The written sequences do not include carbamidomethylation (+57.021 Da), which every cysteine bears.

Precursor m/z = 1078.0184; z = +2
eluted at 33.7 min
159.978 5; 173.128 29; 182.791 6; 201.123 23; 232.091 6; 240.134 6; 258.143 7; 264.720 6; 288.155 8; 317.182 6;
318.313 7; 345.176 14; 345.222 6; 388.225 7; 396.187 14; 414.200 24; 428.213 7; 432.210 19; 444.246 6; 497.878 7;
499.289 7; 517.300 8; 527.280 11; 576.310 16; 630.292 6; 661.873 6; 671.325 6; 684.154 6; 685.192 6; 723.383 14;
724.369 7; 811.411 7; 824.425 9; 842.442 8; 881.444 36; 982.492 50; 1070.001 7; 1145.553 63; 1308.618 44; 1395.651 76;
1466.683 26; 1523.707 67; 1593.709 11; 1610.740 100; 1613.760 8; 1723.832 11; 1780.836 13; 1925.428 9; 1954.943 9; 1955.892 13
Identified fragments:
  388.225 y3 +VNR
  576.310 y5 +ST
  723.383 y6 +F
  824.425 y7 +T
  881.444 y8 +G
  982.492 y9 +T
  1145.553 y10 +Y
  1308.618 y11 +Y
  1395.651 y12 +S
  1466.683 y13 +A
  1523.707 y14 +G
  1610.740 y15 +S
  1723.832 y16 +I
  1780.836 y17 +G
  201.123 b2 +TV
  288.155 b3 +S
  432.210 b5 +SG
  1593.709 y15-17
  414.200 b5-18
  527.280 b6-18
  173.128 a2
  232.091 internal SSG
  240.134 internal SGI-18
  258.143 internal SGI
  345.176 internal SSGI
Peptide call: TVSSGISGASYYTGTFSTVNR [near certain]
Modifications: none
Molecular formula: C93H143N25O34
Error: -0.3 ppm
Share of listed intensity explained: 79%
Backbone bonds with an ion: 16 of 20
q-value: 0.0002
Residues the ladder does not order: T1-V2, S17-T18, V19-R21

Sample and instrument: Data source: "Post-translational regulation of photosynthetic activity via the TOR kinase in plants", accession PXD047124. Sample species: Nicotiana benthamiana. Sample details: material: leaf; treatment: biotin labelling; time: 30 min; extract: streptavidin enrichment of biotinylated proteins. Digest: trypsin. Spectra were recorded on Q Exactive using HCD fragmentation.